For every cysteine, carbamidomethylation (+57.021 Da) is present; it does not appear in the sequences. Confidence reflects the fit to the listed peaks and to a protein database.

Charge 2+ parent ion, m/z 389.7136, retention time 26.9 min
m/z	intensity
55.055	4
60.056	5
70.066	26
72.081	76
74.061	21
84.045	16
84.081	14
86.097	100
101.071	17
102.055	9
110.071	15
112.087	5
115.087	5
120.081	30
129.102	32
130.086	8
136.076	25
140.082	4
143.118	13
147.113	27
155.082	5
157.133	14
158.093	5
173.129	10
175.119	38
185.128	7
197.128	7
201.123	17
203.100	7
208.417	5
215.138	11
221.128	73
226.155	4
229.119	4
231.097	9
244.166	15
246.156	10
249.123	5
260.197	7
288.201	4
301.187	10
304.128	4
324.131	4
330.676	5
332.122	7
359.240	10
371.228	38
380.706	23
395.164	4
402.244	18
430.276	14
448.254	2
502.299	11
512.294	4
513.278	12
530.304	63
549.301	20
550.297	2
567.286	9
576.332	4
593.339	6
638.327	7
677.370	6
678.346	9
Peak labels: y(1) +R (175.119) | y(2) +A (246.156) | y(3) +L (359.240) | y(4) +A (430.276) | y(5) +Y (593.339) | b(3)-NH3 (332.122) | a(1) (101.071) | a(2) (158.093) | parent-H2O++ (380.706) | Q-NH3 immonium (84.045) | L/I immonium (86.097) | R-NH3 immonium (112.087) | Y immonium (136.076)
Peptide call: QGYALAR, probability 0.95
Mods: none
Theoretical neutral mass: 777.4133 Da
Mass error: -0.9 ppm
Matched intensity: 27%
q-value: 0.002
Protein: Coenzyme A biosynthesis bifunctional protein CoaBC (coaBC, A0A9R0U847)
Residues: 207-213
Order not shown by the fragments: Q1-G2
Likely co-fragmented peptide: VETFGPK (2+), giving y(1) (147.113) | b(2) (229.119) | y(2) (244.166) | y(3) (301.187) | y(4) (448.254) | y(5) (549.301) | y(6) (678.346)

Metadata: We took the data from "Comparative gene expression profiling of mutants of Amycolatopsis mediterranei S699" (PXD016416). The sample under study is from Amycolatopsis mediterranei S699. Conditions of this sample: material: cells. The proteins were cleaved with trypsin. Acquisition instrument: Q Exactive.